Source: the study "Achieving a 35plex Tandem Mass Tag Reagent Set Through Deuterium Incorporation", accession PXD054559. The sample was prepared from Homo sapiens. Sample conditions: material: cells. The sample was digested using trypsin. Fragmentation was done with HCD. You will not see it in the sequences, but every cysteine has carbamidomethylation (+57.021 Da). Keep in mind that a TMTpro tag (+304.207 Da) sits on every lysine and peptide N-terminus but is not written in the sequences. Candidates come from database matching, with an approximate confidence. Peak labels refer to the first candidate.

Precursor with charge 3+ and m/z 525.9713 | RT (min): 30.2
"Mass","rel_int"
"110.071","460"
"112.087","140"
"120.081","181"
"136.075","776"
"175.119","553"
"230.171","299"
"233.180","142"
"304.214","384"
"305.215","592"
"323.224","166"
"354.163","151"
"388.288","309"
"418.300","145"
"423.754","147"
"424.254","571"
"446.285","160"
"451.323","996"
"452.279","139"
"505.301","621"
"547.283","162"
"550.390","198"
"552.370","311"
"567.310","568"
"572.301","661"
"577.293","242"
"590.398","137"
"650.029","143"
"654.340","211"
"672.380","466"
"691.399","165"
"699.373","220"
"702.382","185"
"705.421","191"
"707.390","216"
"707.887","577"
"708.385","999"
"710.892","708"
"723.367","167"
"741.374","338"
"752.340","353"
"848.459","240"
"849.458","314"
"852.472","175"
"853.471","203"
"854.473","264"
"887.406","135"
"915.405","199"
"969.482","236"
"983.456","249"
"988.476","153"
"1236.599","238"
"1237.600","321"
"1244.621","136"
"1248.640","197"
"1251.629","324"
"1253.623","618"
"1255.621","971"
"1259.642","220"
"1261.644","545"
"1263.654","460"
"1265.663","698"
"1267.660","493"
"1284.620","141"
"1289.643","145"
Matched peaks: y1 = 451.32 | y2(2+) = 304.21 | y6(2+) = 505.30 | b1 = 452.28 | b2 = 567.31 | b3 = 654.34 | b4 = 741.37 | b5 = 854.47 | b6 = 969.48 | y2-17 = 590.40 | y3-17 = 705.42 | b4-18 = 723.37 | immonium R-17 = 112.09 | immonium F = 120.08 | cleaved tag = 305.22
Call: FDSSLDRK (near certain, 99%)
Modifications: only the fixed ones
Formula: C57[13C]14H116N14[15N]4O21
Theoretical neutral mass: 1574.8914 Da
Mass error: +0.5 ppm
Share of listed intensity explained: 24%
Bonds covered: 7 of 7
Protein's organism: Homo sapiens